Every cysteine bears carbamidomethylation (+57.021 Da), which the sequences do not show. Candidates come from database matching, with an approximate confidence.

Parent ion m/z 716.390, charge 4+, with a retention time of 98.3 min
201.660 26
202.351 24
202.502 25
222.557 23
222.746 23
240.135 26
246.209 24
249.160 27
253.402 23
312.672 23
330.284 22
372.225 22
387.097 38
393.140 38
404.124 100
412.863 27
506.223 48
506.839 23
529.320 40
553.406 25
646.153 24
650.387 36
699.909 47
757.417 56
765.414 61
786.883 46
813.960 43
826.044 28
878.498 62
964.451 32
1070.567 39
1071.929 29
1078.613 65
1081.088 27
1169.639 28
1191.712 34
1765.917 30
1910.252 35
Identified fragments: y5 (650.387) | y6 (765.414) | y7 (878.498) | y9 (1078.613) | b9 (1070.567) | b10 (1169.639) | b13^2 (786.883) | b2-H2O (240.135) | internal DNY (393.140) | internal CQD (404.124) | internal LDNY (506.223)
Proposed peptide: EKIEKELEAVCQDVLSLLDNYLIK
Reliability: fairly high
Formula: C127H212N30O42S; Monoisotopic mass: 2861.5096 Da; Explained intensity: 41%; Bond coverage: 7 of 23; Source protein: 14-3-3 protein gamma (YWHAG, P61981); Residues: 87-110; Species: Homo sapiens

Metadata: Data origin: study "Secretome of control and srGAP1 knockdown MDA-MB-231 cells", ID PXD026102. The sample originates from Homo sapiens. Sample conditions: strain: MDA-MB-231; material: conditioned medium (secretome); health: breast cancer; time: 48 h conditioning. The digesting enzyme was trypsin. Measurements were performed with Q Exactive HF as the instrument.